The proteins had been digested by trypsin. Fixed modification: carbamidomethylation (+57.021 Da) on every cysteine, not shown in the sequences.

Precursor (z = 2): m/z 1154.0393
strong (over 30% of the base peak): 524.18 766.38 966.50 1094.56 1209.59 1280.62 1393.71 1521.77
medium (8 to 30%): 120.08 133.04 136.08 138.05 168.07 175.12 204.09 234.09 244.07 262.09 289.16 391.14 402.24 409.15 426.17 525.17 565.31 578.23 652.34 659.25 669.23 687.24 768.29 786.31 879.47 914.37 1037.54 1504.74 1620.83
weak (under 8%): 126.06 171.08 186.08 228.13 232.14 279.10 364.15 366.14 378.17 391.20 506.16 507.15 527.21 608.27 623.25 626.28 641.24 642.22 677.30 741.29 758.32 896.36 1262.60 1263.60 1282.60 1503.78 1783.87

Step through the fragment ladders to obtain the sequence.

Precursor record: m/z 1154.0393 | charge 2+ | neutral mass 2306.064 Da.

y series, read from the C-terminus, starting from water plus a proton (19.018):
y1 175.12: +156.10 = R
y2 232.14: +57.02 = G
y3 289.16: +57.02 = G
y4 402.24: +113.08 = L/I
y5 565.31: +163.07 = Y
y6 652.34: +87.03 = S
y7 766.38: +114.04 = N
y8 879.47: +113.09 = L/I
y9 966.50: +87.03 = S
y10 1037.54: +71.04 = A
y11 1094.56: +57.02 = G
y12 1209.59: +115.03 = D
y13 1280.62: +71.03 = A
y14 1393.71: +113.09 = L/I
y15 1521.77: +128.06 = Q
y16 1620.83: +99.06 = V
Subtract the last y ion from the whole peptide (MH+): 686.24 = a gap (residues unknown)

b ladder, starting at 1.007 for a proton, read from the N-terminus:
b2 262.09: +261.08 = a gap, perhaps C(+57.02) + T, or M(+15.99) + N
b3 409.15: +147.06 = F
b4 524.18: +115.03 = D
b5 687.24: +163.06 = Y
b6 786.31: +99.07 = V
b7 914.37: +128.06 = Q

Putting the steps together: <gap 261.08>FDYVQLADGASLNSYLGGR. This is not a full sequence. Leu and Ile weigh the same, so both are written L.

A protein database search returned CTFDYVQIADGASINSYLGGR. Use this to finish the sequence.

The gap of 261.08 is C(cam)T, calculated 261.078.
Its calculated mass is 2306.064 Da, and the precursor gives 2306.064.

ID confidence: near certain
Identified fragments:
175.12  y1
232.14  y2
289.16  y3
402.24  y4
565.31  y5
652.34  y6
766.38  y7
879.47  y8
966.50  y9
1037.54  y10
1094.56  y11
1209.59  y12
1280.62  y13
1393.71  y14
1521.77  y15
1620.83  y16
262.09  b2
409.15  b3
524.18  b4
687.24  b5
786.31  b6
914.37  b7
1262.60  y13-18
1263.60  y13-17
1504.74  y15-17
244.07  b2-18
391.14  b3-18
669.23  b5-18
896.36  b7-18
133.04  a1
234.09  a2
659.25  a5
758.32  a6
228.13  int VQ
279.10  int DY
364.15  int TFD
378.17  int DYV
391.20  int YVQ
426.17  int FDY
527.21  int TFDY
120.08  imm F
136.08  imm Y